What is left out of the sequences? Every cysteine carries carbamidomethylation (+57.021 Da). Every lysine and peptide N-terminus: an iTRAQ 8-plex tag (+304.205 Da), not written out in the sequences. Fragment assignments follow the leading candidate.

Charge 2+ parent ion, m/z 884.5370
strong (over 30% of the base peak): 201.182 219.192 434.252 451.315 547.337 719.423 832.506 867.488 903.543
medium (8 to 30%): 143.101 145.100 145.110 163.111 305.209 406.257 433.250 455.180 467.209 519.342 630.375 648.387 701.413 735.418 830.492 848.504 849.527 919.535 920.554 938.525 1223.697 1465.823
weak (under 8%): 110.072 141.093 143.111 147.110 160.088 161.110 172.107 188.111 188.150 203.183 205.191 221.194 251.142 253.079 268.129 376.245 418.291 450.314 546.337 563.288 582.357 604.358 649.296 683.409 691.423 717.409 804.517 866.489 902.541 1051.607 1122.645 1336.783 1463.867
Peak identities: intact tag (305.209), a1 (406.257), b1 (434.252), y1 (451.315), a2 (519.342), b2 (547.337), b3-H2O (630.375), b3 (648.387), b4-H2O (717.409), b4 (735.418), b5-H2O (830.492), y5-NH3 (832.506), b5 (848.504), y5 (849.527), y6-H2O (902.541), y6-NH3 (903.543), b6 (919.535), y6 (920.554)
Potential peptides:
1. EITSLAPSTIK (prob. 0.65)
2. EITSLAPSTLK (prob. 0.35)
Neutral mass: 1767.059 Da

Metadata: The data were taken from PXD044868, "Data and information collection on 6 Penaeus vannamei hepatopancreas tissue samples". organism=Penaeus vannamei. Sample details: material: hepatopancreas; treatment: white spot syndrome virus infection; time: 12 h post infection. Enzymatic digestion was performed using trypsin. Acquired on Q Exactive HF.